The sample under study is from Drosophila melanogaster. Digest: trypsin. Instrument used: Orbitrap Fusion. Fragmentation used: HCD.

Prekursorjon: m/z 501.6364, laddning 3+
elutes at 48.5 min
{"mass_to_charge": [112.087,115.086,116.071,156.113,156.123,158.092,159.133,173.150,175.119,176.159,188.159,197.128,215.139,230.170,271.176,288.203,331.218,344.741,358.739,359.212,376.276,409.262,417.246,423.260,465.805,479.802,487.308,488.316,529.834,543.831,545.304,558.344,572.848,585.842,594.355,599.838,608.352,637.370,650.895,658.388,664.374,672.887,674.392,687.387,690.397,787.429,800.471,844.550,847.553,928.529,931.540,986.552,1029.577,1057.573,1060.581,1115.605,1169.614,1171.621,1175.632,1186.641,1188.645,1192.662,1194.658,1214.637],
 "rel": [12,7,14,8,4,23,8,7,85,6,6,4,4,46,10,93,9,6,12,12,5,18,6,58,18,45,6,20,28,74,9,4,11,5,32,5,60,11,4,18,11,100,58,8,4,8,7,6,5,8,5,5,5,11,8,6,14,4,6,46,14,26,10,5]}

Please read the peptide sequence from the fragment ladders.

The precursor has m/z 501.6364 and charge 3+, which gives a neutral mass of 1501.887 Da.

y ladder from the C-terminus, baseline water + proton = 19.018:
y1 175.119: +156.101 = R
y2 288.203: +113.084 = L/I
y3 417.246: +129.043 = E
y4 545.304: +128.058 = Q
y5 658.388: +113.084 = L/I
y6 787.429: +129.041 = E
Whole peptide (MH+) minus the last y ion: 715.47 = possibly E + K(+229.16), after taking off the terminal +229.16 (order not shown)

Combined: {715.47}ELQELR. These steps give only the mass of each gap. Each L may be isoleucine.

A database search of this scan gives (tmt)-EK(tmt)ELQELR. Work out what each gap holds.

Gap 715.47 -> (tmt)-EK(tmt) (715.463)
Calculated mass 1501.887 Da; observed 1501.887 Da.

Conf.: 99%
Assignments: 175.12 y1; 288.20 y2; 417.25 y3; 545.30 y4; 658.39 y5; 787.43 y6; 572.85 y7 2+; 359.21 b1; 358.74 b2 2+; 423.26 b3 2+; 479.80 b4 2+; 543.83 b5 2+; 608.35 b6 2+; 158.09 y1-NH3; 271.18 y2-NH3; 599.84 b6-NH3 2+; 331.22 a1; 487.31 int(K(tmt)E); 112.09 immonium R-NH3; 230.17 tag ion